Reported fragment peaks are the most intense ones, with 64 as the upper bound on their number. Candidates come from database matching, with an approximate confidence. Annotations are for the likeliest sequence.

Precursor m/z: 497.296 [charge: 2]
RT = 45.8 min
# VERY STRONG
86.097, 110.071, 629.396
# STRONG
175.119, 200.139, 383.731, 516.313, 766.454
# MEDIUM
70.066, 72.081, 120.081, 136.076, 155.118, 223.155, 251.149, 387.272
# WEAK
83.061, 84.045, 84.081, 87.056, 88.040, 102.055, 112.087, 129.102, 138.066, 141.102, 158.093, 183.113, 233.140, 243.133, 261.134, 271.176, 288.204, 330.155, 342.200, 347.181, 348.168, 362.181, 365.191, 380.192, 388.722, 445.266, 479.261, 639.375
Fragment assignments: imm. V (72.08); imm. E-H2O (84.05); imm. L/I (86.10); a1 (87.06); imm. E (102.06); imm. H (110.07); imm. R-NH3 (112.09); y1-NH3 (158.09); y1 (175.12); a2 (200.14); internal IH-CO (223.16); internal LE (243.13); internal IH (251.15); y2-NH3 (271.18); y2 (288.20); internal LEV (342.20); b3-H2O (347.18); b3-NH3 (348.17); internal HLE-H2O (362.18); b3 (365.19); internal HLE (380.19); y6^2 (383.73); y3 (387.27); internal HLEV (479.26); y4 (516.31); y5 (629.40); y6 (766.45)
Peptide call: NIHLEVLR, almost certain, 99%
Calculated mass: 992.5767 Da
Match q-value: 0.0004
Precursor neutral mass: 992.577 Da

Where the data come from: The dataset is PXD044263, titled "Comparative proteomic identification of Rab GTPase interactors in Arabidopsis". Derived from Arabidopsis thaliana. Proteins were cut into peptides with trypsin. These spectra were measured on Q Exactive.